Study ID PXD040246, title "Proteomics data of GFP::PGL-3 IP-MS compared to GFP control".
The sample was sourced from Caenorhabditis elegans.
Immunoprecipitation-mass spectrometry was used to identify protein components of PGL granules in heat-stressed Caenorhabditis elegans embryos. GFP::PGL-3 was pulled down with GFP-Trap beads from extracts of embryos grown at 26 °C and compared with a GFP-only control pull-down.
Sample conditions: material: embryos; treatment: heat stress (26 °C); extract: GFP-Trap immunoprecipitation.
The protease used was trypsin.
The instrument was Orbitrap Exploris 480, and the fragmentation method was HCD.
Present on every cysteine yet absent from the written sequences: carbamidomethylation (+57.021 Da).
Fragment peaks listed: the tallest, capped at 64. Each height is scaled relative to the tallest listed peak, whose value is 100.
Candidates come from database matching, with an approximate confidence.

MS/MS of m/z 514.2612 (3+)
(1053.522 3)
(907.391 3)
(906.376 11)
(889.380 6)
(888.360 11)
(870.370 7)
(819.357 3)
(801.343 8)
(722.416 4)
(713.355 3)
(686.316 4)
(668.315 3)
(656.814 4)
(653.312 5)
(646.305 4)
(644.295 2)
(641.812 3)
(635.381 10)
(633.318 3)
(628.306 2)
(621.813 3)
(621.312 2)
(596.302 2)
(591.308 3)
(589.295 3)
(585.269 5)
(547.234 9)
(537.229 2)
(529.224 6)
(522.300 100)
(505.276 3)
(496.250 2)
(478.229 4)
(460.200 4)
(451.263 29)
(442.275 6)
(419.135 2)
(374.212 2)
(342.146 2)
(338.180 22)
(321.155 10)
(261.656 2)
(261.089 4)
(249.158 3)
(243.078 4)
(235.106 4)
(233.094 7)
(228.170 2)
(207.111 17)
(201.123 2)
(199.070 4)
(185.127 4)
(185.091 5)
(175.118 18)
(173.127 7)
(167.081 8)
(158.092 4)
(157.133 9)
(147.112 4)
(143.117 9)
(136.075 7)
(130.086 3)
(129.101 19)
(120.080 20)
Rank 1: EMVKDTDSIALYR [99%]
Modifications: none
Formula: C66H109N17O23S
Precursor error: +1.0 ppm
Cleavages seen: 9 of 12
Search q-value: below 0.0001
Source protein: Importin N-terminal domain-containing protein (xpo-1, Q23089)
Fragment assignments: 136.075 (imm. Y) | 157.133 (int(IA-CO)) | 158.092 (y1-NH3) | 173.127 (int(SI-CO)) | 175.118 (y1) | 185.127 (int(IA)) | 201.123 (int(SI)) | 228.170 (int(VK)) | 233.094 (a2) | 243.078 (b2-H2O) | 261.089 (b2) | 261.656 (y4(2+)) | 321.155 (y2-NH3) | 338.180 (y2) | 342.146 (b3-H2O) | 419.135 (int(DTDS)) | 451.263 (y3) | 460.200 (int(KDTD)) | 505.276 (y4-NH3) | 522.300 (y4) | 585.269 (b5-H2O) | 591.308 (y10(2+)) | 635.381 (y5) | 686.316 (b6-H2O) | 722.416 (y6) | 801.343 (b7-H2O) | 819.357 (b7) | 906.376 (b8) | 1053.522 (y9)